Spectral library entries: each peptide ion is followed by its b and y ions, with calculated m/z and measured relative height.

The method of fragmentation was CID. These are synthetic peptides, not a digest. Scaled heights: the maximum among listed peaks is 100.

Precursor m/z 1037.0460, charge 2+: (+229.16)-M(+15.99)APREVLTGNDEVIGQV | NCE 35
377.206	3	b1
416.250	3	y4
448.243	3	b2
515.319	2	y5
644.361	3	y6
657.856	3	b10²⁺
701.397	1	b4
715.369	44	b11²⁺
779.890	50	b12²⁺
813.428	2	y15²⁺
829.424	85	b13²⁺
830.439	6	b5
848.947	1	y16²⁺
873.431	1	y8
885.966	90	b14²⁺
914.477	28	b15²⁺
929.508	7	b6
930.453	4	y9
978.507	100	b16²⁺
1042.592	3	b7
1143.639	6	b8
1144.584	5	y11
1200.661	1	b9
1314.704	3	b10
1429.731	11	b11
1558.773	5	b12
1625.849	6	y15
1657.842	11	b13
1696.886	6	y16
1770.926	3	b14
1827.947	3	b15

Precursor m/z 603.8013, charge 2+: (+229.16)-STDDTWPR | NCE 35
175.119	1	y1
272.172	5	y2
317.202	3	b1
418.250	2	b2
445.704	1	y7²⁺
458.251	4	y3
533.277	34	b3
559.299	100	y4
648.304	93	b4
674.326	28	y5
749.352	7	b5
789.353	3	y6
890.400	3	y7
935.431	16	b6
1032.484	3	b7

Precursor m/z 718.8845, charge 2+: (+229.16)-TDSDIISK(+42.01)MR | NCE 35
306.159	2	y2
331.218	8	b1
446.245	53	b2
476.265	4	y3
533.277	5	b3
563.297	11	y4
631.829	1	b9²⁺
648.304	100	b4
676.381	16	y5
761.388	23	b5
789.465	82	y6
874.472	31	b6
904.492	7	y7
961.504	14	b7
991.524	56	y8
1106.551	11	y9
1131.609	8	b8
1262.650	12	b9